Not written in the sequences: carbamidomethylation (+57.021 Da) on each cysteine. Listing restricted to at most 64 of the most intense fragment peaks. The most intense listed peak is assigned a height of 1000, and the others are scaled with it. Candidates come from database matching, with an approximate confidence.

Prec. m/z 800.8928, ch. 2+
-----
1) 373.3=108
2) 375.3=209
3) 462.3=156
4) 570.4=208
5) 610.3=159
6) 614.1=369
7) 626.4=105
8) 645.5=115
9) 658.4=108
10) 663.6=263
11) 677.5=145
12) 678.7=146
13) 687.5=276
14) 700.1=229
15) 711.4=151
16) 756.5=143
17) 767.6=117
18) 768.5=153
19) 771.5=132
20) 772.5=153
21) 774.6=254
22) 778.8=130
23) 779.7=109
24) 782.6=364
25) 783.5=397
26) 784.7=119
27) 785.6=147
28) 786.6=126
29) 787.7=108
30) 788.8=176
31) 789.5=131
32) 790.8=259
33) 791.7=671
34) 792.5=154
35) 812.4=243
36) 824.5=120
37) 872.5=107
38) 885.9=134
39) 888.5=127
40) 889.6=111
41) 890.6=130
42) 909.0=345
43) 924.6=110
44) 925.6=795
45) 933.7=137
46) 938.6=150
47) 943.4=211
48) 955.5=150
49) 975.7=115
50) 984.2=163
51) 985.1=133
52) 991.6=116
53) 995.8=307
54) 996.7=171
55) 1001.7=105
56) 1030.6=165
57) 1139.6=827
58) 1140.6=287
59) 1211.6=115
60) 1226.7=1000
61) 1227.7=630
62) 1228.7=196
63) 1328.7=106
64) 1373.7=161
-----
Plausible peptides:
#1 NLFSPVMTTGQYSR (near certain, 99%)
Mods: none
Chemical formula: C70H109N19O22S
Monoisotopic mass: 1599.7715 Da
Intensity explained: 47%
Bonds covered: 7 of 13
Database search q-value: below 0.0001
Neutral mass: 1599.771 Da
Order not shown by the fragments: N1-L2, P5-V6, G10-R14
Explained peaks:
375.3	b3
462.3	b4
570.4	y10++
610.3	y5
614.1	y11++
658.4	b6
687.5	y12++
711.4	y6
771.5	b7-H2O
772.5	b7-NH3
789.5	b7
791.7	parent-H2O++
812.4	y7
872.5	b8-H2O
890.6	b8
943.4	y8
991.6	b9
1030.6	b10-H2O
1139.6	y10
1140.6	y10 isotope
1226.7	y11
1227.7	y11 isotope
1373.7	y12

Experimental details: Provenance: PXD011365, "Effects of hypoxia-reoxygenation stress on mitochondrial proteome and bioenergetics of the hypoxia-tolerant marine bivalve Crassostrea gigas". Sample organism: Magallana gigas. The study asks how hypoxia-reoxygenation stress changes mitochondrial function and the mitochondrial proteome and phosphoproteome of the hypoxia-tolerant Pacific oyster. Gill mitochondria from oysters exposed to normoxia (control), 24 h hypoxia, or hypoxia followed by 1 h reoxygenation were analysed. Total mitochondrial proteome (n=3 per condition) and phosphoprotein-enriched fractions (n=5 per condition) were measured. Sample details: material: gill mitochondria; extract: phosphoprotein-enriched mitochondrial proteins. The digest was prepared with trypsin. The fragment scans are low resolution (about ±0.5 m/z).